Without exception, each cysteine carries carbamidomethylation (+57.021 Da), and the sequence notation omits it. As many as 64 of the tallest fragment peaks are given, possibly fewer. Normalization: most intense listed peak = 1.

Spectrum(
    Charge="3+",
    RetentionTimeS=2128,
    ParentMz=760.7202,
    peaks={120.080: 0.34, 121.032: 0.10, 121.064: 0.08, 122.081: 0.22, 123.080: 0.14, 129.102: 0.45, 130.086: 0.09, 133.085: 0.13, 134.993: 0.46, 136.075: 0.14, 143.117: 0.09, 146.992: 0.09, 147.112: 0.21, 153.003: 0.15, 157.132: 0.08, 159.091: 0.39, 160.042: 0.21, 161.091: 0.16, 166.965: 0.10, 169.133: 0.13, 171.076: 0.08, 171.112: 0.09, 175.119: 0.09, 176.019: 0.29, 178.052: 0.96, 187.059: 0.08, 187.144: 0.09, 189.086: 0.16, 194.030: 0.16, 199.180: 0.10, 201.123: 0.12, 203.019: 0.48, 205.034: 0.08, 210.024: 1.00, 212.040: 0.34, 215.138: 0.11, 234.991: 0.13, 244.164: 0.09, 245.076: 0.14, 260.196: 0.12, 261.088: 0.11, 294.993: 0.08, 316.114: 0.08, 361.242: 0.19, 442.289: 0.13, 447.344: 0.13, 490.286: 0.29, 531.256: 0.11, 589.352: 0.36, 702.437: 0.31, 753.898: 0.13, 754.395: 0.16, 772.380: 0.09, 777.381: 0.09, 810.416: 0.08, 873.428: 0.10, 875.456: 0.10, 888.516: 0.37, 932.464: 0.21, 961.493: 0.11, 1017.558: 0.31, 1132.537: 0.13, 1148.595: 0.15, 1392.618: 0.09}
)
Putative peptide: TSATKGTGLDEAMEWLVETLK (very strong, 99%)
Modifications: none
Chemical formula: C99H162N24O35S
Theoretical neutral mass: 2279.1355 Da
Precursor mass error: +1.4 ppm
Matched intensity: 34%
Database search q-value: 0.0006
Species: Mus musculus
Observed mass: 2279.139 Da
Interpreted peaks:
y1-H2O	129.10
imm(W)	159.09
y7	888.52
y5	589.35
y8	1017.56
y6	702.44
y4	490.29
b10	932.46
y1	147.11
y3	361.24
b2	189.09
a2	161.09
y9	1148.60
b12	1132.54
y2	260.20
b11++	531.26
b14	1392.62
y1-NH3	130.09
b2-H2O	171.08
internal-DEA	316.11

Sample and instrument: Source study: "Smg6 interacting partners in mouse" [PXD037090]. Sampled organism(s): Mus musculus. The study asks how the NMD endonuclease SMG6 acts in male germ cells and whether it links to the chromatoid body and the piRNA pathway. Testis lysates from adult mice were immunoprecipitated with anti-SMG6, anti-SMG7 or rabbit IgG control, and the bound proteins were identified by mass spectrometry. Sample conditions: material: testis lysate; treatment: immunoprecipitation with anti-SMG7. Proteolysis: trypsin. Instrument = LTQ Orbitrap Elite; fragmentation = HCD.